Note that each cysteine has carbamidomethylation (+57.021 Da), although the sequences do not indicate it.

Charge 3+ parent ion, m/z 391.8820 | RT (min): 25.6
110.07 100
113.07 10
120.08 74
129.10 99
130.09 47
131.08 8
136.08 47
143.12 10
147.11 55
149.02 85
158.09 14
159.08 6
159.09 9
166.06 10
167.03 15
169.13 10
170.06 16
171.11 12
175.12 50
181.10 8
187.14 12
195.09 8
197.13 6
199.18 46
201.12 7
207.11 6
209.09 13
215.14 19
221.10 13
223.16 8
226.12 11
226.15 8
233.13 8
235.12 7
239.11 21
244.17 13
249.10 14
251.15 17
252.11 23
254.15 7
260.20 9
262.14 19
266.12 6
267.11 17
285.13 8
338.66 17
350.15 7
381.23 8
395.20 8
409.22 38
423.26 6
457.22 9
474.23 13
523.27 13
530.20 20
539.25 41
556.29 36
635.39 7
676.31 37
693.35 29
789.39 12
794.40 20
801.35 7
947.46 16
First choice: IIGTLHNYDK
Confidence: 0.99
Calculated monoisotopic mass: 1172.6190 Da | Precursor mass error: +4.4 ppm | Intensity explained: 46% | Measured neutral mass: 1172.624 Da | Order not fixed by the main ion series: G3-T4, N7-Y8
Ions assigned: 110.07 Imm-H, 129.10 y(1)-H2O, 130.09 y(1)-NH3, 136.08 Imm-Y, 147.11 y(1), 199.18 a(2), 262.14 y(2), 338.66 y(5) 2+, 395.20 y(6) 2+, 409.22 int. GTLH, 474.23 y(8) 2+, 530.20 int. HNYD, 539.25 y(4), 635.39 b(6), 676.31 y(5), 789.39 y(6), 947.46 y(8)

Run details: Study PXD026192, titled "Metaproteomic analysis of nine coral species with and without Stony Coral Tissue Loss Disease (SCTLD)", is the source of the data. Sample details: organism: Dichocoenia stokesii; material: coral nubbin (tissue with skeleton). Cleaved with trypsin. MS used: Orbitrap Fusion Lumos.